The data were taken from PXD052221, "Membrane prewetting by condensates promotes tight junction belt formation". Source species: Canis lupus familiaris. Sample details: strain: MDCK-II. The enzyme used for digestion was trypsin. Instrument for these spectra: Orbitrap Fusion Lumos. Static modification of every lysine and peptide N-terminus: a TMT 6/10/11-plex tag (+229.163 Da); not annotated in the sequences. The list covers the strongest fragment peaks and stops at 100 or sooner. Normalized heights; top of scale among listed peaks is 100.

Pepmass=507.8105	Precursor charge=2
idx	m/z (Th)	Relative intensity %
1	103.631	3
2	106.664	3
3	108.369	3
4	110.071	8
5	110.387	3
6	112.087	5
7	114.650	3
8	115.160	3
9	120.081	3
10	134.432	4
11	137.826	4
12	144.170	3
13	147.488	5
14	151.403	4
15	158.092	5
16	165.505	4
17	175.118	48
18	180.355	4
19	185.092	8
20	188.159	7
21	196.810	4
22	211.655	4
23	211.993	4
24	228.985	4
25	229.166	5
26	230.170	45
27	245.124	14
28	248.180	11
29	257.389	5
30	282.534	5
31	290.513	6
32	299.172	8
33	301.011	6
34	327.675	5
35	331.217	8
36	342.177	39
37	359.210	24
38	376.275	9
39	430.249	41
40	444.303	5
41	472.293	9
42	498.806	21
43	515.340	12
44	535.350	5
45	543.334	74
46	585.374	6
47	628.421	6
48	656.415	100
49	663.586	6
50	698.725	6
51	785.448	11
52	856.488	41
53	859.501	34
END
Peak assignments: y1 +R = 175.118 | y4 +LPS = 472.293 | y5 +L = 585.374 | b1 +E = 359.210 | b2 +A = 430.249 | b3 +L = 543.334 | b4 +L = 656.415 | y1-NH3 = 158.092 | y2-NH3 = 245.124 | y3-NH3 = 342.177 | a1 = 331.217 | a3 = 515.340 | a4 = 628.421 | prec-H2O^2 = 498.806 | internal-PS = 185.092 | immonium R-NH3 = 112.087 | cleaved tag = 230.170
Shortlist:
1) EALLPSR: probable, 85%
Calculated monoisotopic mass: 1013.6072 Da
Mass error: -0.8 ppm
Intensity explained: 65%
Bonds covered: 5 of 6
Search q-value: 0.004
Neutral mass: 1013.606 Da
Residues the ladder does not order: P5-S6